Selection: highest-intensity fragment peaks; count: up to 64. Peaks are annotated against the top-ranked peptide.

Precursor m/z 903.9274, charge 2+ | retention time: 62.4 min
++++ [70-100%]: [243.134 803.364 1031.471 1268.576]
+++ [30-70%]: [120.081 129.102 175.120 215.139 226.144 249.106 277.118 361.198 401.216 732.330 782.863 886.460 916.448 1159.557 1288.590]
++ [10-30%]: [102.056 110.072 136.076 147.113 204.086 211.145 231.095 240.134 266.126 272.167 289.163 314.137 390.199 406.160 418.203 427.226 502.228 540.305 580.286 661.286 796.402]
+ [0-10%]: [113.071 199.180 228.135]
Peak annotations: 175.120 y1 +R, 289.163 y2 +N, 418.203 y3 +E, 661.286 y5 +NE, 732.330 y6 +A, 803.364 y7 +A, 916.448 y8 +I, 1031.471 y9 +D, 1159.557 y10 +K, 580.286 y10^2, 1288.590 y11 +E, 782.863 y13^2 +FE, 243.134 b2 +IE, 390.199 b3 +F, 215.139 a2, 277.118 internal EF, 406.160 internal EFE, 102.056 Imm-E, 120.081 Imm-F
Match: IEFEEKDIAANEENR
Estimated confidence: high
Formula: C76H119N21O30 | Calculated monoisotopic mass: 1805.8432 Da | Precursor error: -1.6 ppm | Matched intensity: 59% | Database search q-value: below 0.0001 | Measured neutral mass: 1805.840 Da | Order not shown by the fragments: I1-E2, N11-E12

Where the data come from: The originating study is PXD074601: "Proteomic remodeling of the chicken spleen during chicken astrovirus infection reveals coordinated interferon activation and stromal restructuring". Material from Gallus gallus was analysed. Sample details: strain: specific-pathogen-free White Leghorn; material: spleen; time: 4 days post-infection. The protein sample was treated with trypsin for digestion. What were the spectra measured on? Q Exactive.